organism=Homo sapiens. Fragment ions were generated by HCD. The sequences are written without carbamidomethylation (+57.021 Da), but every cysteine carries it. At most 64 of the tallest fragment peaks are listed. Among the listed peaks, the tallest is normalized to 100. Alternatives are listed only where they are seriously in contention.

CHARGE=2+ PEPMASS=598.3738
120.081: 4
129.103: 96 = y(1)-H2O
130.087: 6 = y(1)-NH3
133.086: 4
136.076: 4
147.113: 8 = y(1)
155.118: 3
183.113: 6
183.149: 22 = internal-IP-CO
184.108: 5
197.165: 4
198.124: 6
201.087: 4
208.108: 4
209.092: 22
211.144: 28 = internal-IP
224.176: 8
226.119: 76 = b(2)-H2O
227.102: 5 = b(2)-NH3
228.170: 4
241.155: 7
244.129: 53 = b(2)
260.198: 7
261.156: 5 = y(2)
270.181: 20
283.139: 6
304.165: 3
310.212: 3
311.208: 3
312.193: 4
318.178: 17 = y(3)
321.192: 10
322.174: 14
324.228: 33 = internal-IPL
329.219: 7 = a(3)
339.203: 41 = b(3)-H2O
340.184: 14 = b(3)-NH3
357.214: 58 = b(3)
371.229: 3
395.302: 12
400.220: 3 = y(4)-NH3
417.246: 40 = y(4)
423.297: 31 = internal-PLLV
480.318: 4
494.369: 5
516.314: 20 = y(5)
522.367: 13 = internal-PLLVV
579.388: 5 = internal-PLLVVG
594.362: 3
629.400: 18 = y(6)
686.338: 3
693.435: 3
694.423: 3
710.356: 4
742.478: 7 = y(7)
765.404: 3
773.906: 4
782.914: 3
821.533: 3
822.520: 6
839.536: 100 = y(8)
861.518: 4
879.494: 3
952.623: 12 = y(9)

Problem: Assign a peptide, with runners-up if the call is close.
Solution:
  DKIPLLVVGNK	99%

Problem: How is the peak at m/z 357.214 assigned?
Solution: The signal at m/z 357.214 is annotated b(3): the first 3 residues (DKI), charge 1+.

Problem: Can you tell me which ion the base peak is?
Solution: The signal at m/z 839.536 corresponds to y(8), namely the last 8 residues (PLLVVGNK), charge 1+.

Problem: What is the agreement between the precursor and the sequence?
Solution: The deviation from the calculated m/z of 598.3741 is -0.5 ppm.

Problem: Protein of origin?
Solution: Ras-related protein Ral-B (RALB, P11234), residues 119 to 129.